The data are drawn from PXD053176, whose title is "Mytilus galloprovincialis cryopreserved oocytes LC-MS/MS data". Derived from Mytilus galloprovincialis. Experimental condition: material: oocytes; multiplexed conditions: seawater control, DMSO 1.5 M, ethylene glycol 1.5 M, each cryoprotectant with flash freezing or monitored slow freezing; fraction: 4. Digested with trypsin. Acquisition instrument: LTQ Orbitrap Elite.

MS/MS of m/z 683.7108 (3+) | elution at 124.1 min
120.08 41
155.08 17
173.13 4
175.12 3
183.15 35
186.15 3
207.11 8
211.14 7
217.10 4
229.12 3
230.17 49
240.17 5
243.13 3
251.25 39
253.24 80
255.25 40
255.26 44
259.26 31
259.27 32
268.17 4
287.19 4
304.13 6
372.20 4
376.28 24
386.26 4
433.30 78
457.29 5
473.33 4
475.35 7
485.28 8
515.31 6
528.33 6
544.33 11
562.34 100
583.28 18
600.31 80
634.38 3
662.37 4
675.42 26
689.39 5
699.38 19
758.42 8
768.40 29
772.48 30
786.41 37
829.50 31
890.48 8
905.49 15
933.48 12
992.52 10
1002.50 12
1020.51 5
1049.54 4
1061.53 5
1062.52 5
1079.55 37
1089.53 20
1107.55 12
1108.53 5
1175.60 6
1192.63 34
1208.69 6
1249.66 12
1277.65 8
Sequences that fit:
- RSQLDVSFSSLGPIEGK[TMT6plex], 99%
Modified residues: a TMT 6/10/11-plex tag on K17; Formula: C87[13C]4H150N23[15N]O29; Precursor error: +0.0 ppm; Share of listed intensity explained: 67%; Cleavages seen: 14 of 16; Neutral mass: 2048.111 Da
What each peak is:
m/z 120.08: immonium F
m/z 155.08: internal GP
m/z 183.15: internal PI-CO
m/z 211.14: internal PI
m/z 229.12: internal LD
m/z 230.17: cleaved tag
m/z 243.13: internal IE
m/z 268.17: internal LGP
m/z 372.20: b3
m/z 376.28: y1
m/z 433.30: y2
m/z 457.29: a4
m/z 485.28: b4
m/z 515.31: y8²⁺
m/z 544.33: y3-H2O
m/z 562.34: y3
m/z 583.28: b5-NH3
m/z 600.31: b5
m/z 675.42: y4
m/z 699.38: b6
m/z 758.42: a7
m/z 768.40: b7-H2O
m/z 772.48: y5
m/z 786.41: b7
m/z 829.50: y6
m/z 905.49: a8
m/z 933.48: b8
m/z 992.52: a9
m/z 1002.50: b9-H2O
m/z 1020.51: b9
m/z 1079.55: a10
m/z 1089.53: b10-H2O
m/z 1107.55: b10
m/z 1249.66: a12
m/z 1277.65: b12